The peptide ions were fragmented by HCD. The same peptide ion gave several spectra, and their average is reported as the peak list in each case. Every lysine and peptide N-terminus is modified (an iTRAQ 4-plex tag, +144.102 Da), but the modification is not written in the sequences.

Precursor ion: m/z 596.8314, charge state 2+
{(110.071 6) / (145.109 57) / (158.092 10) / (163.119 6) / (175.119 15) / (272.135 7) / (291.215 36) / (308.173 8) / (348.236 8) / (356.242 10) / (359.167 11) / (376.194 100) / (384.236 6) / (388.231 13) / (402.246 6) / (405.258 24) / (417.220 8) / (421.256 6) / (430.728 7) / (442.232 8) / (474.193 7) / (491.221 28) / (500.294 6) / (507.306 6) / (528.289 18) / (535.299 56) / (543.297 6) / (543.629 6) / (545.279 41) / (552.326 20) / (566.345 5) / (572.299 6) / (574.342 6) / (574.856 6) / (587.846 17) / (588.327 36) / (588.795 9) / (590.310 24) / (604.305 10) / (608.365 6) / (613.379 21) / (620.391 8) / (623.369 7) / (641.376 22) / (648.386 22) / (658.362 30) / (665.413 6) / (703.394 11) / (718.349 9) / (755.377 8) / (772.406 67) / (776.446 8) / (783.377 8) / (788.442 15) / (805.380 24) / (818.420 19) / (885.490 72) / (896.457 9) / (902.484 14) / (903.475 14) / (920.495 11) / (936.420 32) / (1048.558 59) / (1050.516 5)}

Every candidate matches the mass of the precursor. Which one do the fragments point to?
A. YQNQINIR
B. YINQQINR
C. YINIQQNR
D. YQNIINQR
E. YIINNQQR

C. Match counts for b and y ions: 4 for A, 8 for B, 11 for C, 5 for D and 7 for E.

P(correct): 99%
Identified fragments: tag ion 145.109 | y1-NH3 158.092 | y1 175.119 | y2-NH3 272.135 | b1 308.173 | y3 417.220 | b2 421.256 | a3 507.306 | b3 535.299 | y4 545.279 | a4 620.391 | b4 648.386 | y5 658.362 | y6-NH3 755.377 | y6 772.406 | b5 776.446 | y7 885.490